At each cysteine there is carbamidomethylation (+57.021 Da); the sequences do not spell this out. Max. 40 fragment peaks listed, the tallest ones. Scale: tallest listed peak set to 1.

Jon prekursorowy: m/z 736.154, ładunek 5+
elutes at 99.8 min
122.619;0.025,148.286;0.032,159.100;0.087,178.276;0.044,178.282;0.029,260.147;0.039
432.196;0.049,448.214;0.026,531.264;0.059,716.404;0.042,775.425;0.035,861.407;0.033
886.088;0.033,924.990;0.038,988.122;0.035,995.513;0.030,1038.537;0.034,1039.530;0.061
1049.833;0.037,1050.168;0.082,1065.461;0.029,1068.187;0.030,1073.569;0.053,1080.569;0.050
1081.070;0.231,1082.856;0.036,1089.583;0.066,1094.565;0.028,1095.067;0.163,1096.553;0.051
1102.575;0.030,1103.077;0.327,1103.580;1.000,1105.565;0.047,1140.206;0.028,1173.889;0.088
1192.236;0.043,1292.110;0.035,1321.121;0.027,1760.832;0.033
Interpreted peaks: y4 448.214, z1 159.100, z2 260.147, z4 432.196, z5 531.264, z24+++ 861.407, z28+++ 988.122, c6 716.404, c9 1039.530, c10 1096.553, c14++ 775.425, c17++ 924.990, c29+++ 1049.833, c30+++ 1082.856, c32+++ 1140.206, c33+++ 1173.889, c29+++ iso1 1050.168
Peptide: SEINRVDAHGNILLAPMDVHNEM[+15.9949]NEVAGSVGDTR (80%); alternatively SEINRVDAHGNILLAPM[+15.9949]DVHNEMNEVAGSVGDTR (5%)
Source protein: Gamma-aminobutyric acid receptor subunit beta-3 (Gabrb3, P63080)
Location: 356-389
Protein's organism: Mus musculus

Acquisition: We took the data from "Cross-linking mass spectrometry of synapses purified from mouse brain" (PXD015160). This one is from Mus musculus. Conditions of this sample: material: hippocampal synaptosomes; treatment: DSSO cross-linking. Proteolysis was carried out with trypsin. MS instrument: LTQ Orbitrap | fragmentation: ETD.